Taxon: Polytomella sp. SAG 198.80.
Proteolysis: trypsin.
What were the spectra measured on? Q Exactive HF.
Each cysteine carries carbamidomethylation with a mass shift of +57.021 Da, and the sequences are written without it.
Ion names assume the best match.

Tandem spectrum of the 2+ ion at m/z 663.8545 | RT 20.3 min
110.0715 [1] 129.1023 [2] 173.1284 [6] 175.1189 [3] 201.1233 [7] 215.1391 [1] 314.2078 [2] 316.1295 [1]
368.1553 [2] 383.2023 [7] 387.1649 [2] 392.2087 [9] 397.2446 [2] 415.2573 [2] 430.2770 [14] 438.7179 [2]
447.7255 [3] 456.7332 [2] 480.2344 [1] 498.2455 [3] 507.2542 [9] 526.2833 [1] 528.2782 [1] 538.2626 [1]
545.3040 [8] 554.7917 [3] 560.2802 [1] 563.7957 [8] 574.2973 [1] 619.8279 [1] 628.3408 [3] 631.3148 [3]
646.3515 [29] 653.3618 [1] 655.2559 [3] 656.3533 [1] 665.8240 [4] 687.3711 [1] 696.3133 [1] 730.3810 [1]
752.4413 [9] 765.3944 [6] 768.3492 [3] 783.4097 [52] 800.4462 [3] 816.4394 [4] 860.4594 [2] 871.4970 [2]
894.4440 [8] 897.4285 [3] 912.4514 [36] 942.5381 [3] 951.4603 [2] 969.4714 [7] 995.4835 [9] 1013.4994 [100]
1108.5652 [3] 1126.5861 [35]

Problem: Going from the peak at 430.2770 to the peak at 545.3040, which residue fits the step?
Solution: A difference of 115.0270 is observed; it matches aspartate (D), residue mass 115.0269.

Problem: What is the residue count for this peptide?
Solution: 12 amino acid residues.

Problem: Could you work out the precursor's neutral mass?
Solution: 1325.694 Da, i.e. (m/z − 1.00728) × 2.

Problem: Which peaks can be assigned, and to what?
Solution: 110.07 imm(H); 173.13 a2; 175.12 y1; 201.12 b2; 215.14 internal IT; 314.21 b3; 368.16 internal TEH; 383.20 y7-H2O++; 392.21 y7++; 397.24 b4-H2O; 415.26 b4; 430.28 y4; 447.73 y8-H2O++; 456.73 y8++; 498.25 y9-H2O++; 507.25 y9++; 526.28 b5-H2O; 528.28 y5-NH3; 545.30 y5; 554.79 y10-H2O++; 563.80 y10++; 628.34 y6-H2O; 646.35 y6; 765.39 y7-H2O; 783.41 y7; 894.44 y8-H2O; 897.43 b8; 912.45 y8; 995.48 y9-H2O; 1013.50 y9; 1108.57 y10-H2O; 1126.59 y10

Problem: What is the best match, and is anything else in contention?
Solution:
1. SLITEHTDAIAR	confident

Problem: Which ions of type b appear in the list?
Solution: b2, b3, b4 and b8.